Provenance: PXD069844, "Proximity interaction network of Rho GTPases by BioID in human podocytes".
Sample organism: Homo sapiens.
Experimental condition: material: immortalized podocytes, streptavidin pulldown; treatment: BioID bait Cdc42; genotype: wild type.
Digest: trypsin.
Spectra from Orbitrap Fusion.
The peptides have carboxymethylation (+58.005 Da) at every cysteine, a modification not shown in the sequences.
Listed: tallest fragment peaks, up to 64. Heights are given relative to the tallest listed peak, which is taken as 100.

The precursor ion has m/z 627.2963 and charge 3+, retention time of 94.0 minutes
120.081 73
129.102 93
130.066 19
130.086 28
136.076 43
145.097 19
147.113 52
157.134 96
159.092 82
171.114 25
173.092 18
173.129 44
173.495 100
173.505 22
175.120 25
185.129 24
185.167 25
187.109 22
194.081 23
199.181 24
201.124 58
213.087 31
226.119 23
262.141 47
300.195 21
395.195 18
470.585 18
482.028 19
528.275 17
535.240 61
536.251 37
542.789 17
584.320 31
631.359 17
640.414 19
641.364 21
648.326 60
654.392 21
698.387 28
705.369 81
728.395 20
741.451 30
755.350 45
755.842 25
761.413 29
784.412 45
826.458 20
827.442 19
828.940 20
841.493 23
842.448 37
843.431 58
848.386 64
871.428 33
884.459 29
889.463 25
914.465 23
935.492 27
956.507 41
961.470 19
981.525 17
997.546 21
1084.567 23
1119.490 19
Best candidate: ALWCSEDKQILSADDK
ID confidence: secure, 99%
Mods: only the fixed ones
Monoisotopic mass: 1878.8669 Da
Order not shown by the fragments: A1-L2, C4-K8, S12-D14
Assigned peaks: 147.11 y(1) | 262.14 y(2) | 535.24 y(5) | 648.33 y(6) | 761.41 y(7) | 889.46 y(8) | 755.35 y(13)^2 | 848.39 y(14)^2 | 185.13 b(2) | 1119.49 b(9) | 129.10 y(1)-H2O | 130.09 y(1)-NH3 | 157.13 a(2) | 159.09 imm. W